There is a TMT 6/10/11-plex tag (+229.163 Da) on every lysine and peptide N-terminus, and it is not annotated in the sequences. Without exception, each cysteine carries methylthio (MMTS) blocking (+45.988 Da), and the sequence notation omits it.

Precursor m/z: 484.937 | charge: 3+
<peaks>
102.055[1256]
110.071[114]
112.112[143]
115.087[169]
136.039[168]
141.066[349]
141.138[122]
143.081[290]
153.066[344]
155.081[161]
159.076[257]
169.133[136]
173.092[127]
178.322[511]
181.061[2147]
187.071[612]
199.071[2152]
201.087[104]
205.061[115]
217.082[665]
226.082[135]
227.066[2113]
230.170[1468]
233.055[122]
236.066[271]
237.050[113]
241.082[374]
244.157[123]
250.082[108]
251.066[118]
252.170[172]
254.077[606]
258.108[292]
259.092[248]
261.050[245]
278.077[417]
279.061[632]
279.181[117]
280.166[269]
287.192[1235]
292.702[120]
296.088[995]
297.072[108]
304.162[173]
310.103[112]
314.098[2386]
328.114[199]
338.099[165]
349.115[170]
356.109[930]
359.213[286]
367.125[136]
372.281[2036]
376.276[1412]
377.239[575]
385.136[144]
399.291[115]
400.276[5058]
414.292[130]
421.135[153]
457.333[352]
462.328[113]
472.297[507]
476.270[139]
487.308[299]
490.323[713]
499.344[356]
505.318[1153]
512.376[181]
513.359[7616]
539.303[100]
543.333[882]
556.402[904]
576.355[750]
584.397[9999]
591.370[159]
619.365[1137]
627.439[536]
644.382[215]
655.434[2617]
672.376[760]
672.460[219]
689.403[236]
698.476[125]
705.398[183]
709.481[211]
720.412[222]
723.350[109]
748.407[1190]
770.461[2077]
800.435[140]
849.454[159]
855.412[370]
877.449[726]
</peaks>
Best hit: FLEEEAEK, probability 90%
Backbone bonds with an ion: 7 of 7
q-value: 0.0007
From protein: Plectin (Plec, Q9QXS1)
Species: Mus musculus
Observed mass: 1451.789 Da
Residues whose order the peaks leave open: none
Assignments:
102.06 immonium E
230.17 cleaved tag
244.16 y_2-H2O++
280.17 y_3-NH3++
376.28 y_1
377.24 b_1
462.33 a_2
487.31 y_2-H2O
490.32 b_2
505.32 y_2
576.36 y_3
591.37 a_3
619.37 b_3
705.40 y_4
720.41 a_4
748.41 b_4
849.45 a_5
877.45 b_5

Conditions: The sample analysed here came from Mus musculus. Recorded for this sample: strain: C57BL/6J; material: quadriceps muscle; extract: TiO2 phosphopeptide enrichment (acetyl-lysine flow-through); sex: female; mixed groups: young, aged, aged + Corylin, pooled reference. The peptides come from proteins digested with trypsin. Tandem mass spectra were obtained on Orbitrap Fusion Lumos.